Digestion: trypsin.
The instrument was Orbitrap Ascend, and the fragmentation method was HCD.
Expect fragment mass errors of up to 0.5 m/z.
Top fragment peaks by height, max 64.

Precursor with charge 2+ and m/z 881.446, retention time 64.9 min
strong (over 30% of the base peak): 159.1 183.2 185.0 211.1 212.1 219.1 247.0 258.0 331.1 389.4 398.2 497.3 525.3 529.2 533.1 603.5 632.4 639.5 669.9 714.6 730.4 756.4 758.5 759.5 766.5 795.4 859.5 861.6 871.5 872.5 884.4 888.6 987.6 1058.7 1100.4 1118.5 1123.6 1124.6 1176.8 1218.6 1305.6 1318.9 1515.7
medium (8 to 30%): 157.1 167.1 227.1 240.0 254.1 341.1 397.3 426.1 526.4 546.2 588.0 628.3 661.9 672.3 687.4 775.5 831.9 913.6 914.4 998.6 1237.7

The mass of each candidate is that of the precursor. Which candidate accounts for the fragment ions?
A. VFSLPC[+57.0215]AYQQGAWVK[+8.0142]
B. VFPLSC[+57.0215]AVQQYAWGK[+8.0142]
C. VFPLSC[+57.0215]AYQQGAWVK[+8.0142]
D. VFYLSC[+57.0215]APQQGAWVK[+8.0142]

The peptide is VFPLSC[+57.0215]AVQQYAWGK[+8.0142] (B).

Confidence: firm
Peak identities:
* 212.1 = y2
* 398.2 = y3
* 632.4 = y5
* 888.6 = y7
* 987.6 = y8
* 1058.7 = y9
* 1218.6 = y10
* 1305.6 = y11
* 1515.7 = y13
* 758.5 = y13(2+)
* 831.9 = y14(2+)
* 247.0 = b2
* 775.5 = b7
* 219.1 = a2
* 159.1 = imm. W